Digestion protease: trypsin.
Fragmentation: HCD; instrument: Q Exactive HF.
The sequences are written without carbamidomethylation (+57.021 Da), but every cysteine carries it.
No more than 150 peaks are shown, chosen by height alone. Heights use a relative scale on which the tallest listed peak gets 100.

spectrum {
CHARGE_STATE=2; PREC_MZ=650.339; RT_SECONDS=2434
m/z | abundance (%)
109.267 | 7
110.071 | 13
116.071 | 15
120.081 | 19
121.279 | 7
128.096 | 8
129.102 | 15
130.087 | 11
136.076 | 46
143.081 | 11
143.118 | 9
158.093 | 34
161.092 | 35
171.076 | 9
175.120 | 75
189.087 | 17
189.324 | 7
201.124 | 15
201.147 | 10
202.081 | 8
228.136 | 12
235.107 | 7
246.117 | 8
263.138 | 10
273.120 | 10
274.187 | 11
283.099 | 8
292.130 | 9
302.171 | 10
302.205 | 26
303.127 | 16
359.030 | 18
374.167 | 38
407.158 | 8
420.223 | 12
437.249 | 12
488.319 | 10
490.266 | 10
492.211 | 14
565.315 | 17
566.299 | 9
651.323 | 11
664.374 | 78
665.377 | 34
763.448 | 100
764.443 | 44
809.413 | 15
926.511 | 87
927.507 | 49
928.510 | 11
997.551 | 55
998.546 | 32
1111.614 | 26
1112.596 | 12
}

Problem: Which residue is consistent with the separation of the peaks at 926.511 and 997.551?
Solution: A residue mass of 71.037, that of alanine (A), matches the observed gap of 71.040.

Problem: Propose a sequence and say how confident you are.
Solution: TSNAYVVQYVR
Confidence in the match: 99%

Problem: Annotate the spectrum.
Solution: immonium Y (136.076); y1-NH3 (158.093); a2 (161.092); b2-H2O (171.076); y1 (175.120); b2 (189.087); internal SN (202.081); internal VQ (228.136); internal AY (235.107); internal YV (263.138); internal SNA (273.120); y2 (274.187); internal QY (292.130); b3 (303.127); b4 (374.167); y3-NH3 (420.223); y3 (437.249); internal YVVQ (490.266); y4 (565.315); y5 (664.374); y5 13C (665.377); y6 (763.448); y7 (926.511); y7 13C (927.507); y7 13C2 (928.510); y8 (997.551); y8 13C (998.546)

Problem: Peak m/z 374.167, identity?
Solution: That's b4 at m/z 374.167, in other words the first 4 residues (TSNA), charge 1+.

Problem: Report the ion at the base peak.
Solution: The ion y6 accounts for m/z 763.448: the last 6 residues (VVQYVR), charge 1+.